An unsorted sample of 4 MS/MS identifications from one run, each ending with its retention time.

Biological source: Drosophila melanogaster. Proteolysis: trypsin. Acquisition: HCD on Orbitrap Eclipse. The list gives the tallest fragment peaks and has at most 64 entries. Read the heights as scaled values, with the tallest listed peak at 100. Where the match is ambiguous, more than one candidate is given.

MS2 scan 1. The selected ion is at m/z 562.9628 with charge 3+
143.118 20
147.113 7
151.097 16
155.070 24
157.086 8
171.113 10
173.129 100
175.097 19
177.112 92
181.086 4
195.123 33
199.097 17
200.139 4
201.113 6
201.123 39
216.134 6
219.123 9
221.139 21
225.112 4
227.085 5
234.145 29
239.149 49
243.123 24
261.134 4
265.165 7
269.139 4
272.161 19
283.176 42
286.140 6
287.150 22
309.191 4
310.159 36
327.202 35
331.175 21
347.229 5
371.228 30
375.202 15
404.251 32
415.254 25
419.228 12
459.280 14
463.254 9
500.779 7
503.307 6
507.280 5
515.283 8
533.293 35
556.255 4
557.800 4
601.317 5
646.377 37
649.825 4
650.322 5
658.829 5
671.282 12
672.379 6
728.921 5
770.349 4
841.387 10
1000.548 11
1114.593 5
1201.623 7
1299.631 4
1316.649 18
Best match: SLAVDSNK[Biotin]LEGLSK
Confidence: fairly confident
Close rivals: -
Peak assignments: 147.113 (y1), 173.129 (a2), 201.123 (b2), 216.134 (y2-H2O), 234.145 (y2), 272.161 (b3), 286.140 (internal AVD), 347.229 (y3), 371.228 (b4), 404.251 (y4), 500.779 (y7++), 515.283 (y5-H2O), 533.293 (y5), 556.255 (internal SNK[Biotin]), 557.800 (y8++), 601.317 (y9++), 646.377 (y6), 649.825 (y10-H2O++), 650.322 (y10-NH3++), 658.829 (y10++), 671.282 (internal DSNK[Biotin]), 1000.548 (y7), 1114.593 (y8), 1201.623 (y9), 1299.631 (y10-NH3), 1316.649 (y10)
Retention time: 36.3 min

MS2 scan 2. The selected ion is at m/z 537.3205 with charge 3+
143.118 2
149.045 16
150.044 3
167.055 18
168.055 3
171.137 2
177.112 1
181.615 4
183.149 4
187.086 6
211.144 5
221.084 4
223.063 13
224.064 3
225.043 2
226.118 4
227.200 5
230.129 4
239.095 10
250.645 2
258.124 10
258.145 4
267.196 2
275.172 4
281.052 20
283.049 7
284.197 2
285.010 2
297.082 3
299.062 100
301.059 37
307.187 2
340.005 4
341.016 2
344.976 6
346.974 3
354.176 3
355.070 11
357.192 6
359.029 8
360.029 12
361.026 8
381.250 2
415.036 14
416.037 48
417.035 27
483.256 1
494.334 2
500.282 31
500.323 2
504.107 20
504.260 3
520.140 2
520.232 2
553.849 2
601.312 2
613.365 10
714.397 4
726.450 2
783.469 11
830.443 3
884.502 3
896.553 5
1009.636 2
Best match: AWVFPLLGILPQQK
Confidence: confident
Close rivals: -
Peak assignments: 230.129 (a2), 250.645 (y4++), 258.124 (b2), 258.145 (y2-NH3), 275.172 (y2), 307.187 (y5++), 357.192 (b3), 483.256 (y4-NH3), 500.282 (y4), 504.260 (b4), 553.849 (y10++), 601.312 (b5), 613.365 (y5), 714.397 (b6), 726.450 (y6), 783.469 (y7), 884.502 (b8), 896.553 (y8), 1009.636 (y9)
Retention time: 87.3 min

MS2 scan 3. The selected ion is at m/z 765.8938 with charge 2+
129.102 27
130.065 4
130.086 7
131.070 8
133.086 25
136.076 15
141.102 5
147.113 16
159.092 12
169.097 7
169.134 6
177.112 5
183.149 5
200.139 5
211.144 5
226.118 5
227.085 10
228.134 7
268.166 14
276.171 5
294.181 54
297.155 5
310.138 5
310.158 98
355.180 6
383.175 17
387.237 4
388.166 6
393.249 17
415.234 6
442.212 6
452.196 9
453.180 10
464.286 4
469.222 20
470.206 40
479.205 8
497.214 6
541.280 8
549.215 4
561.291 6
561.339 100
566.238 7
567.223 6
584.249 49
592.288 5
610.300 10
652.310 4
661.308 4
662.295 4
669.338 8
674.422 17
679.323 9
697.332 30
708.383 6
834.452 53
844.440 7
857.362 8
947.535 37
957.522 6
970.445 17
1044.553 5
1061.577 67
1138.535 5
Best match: DK[Biotin]NIC[Carbamidomethyl]LPAVFK
Confidence: fairly confident
Close rivals: -
Peak assignments: 129.102 (y1-H2O), 130.086 (y1-NH3), 141.102 (internal PA-CO), 147.113 (y1), 169.097 (internal PA), 183.149 (internal LP-CO), 200.139 (internal NI-CO), 211.144 (internal LP), 228.134 (internal NI), 268.166 (internal PAV), 276.171 (y2-H2O), 294.181 (y2), 388.166 (internal NIC[Carbamidomethyl]), 393.249 (y3), 415.234 (internal PAVF), 442.212 (a2), 452.196 (b2-H2O), 453.180 (b2-NH3), 464.286 (y4), 469.222 (internal K[Biotin]N), 470.206 (b2), 561.339 (y5), 566.238 (b3-H2O), 567.223 (b3-NH3), 584.249 (b3), 610.300 (b9-H2O++), 669.338 (a4), 674.422 (y6), 679.323 (b4-H2O), 697.332 (b4), 708.383 (y10++), 834.452 (y7), 857.362 (b5), 947.535 (y8), 970.445 (b6), 1044.553 (y9-NH3), 1061.577 (y9), 1138.535 (b8)
Retention time: 51.0 min

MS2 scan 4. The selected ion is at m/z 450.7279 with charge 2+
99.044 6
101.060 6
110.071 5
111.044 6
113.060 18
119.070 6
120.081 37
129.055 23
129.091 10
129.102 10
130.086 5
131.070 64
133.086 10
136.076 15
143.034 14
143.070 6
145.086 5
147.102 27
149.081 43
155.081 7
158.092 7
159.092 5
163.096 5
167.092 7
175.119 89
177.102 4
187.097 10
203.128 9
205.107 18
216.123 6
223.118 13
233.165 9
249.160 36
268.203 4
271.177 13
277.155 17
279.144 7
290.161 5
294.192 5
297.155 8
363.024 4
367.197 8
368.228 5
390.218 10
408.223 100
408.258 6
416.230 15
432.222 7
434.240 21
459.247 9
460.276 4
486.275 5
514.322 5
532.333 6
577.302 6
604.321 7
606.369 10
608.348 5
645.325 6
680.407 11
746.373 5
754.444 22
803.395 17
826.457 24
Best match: PGTWHFR
Confidence: confident
Close rivals: -
Peak assignments: 110.071 (imm H), 120.081 (imm F), 155.081 (b2), 158.092 (y1-NH3), 159.092 (imm W), 175.119 (y1), 459.247 (y3), 645.325 (y4), 746.373 (y5), 803.395 (y6)
Retention time: 15.2 min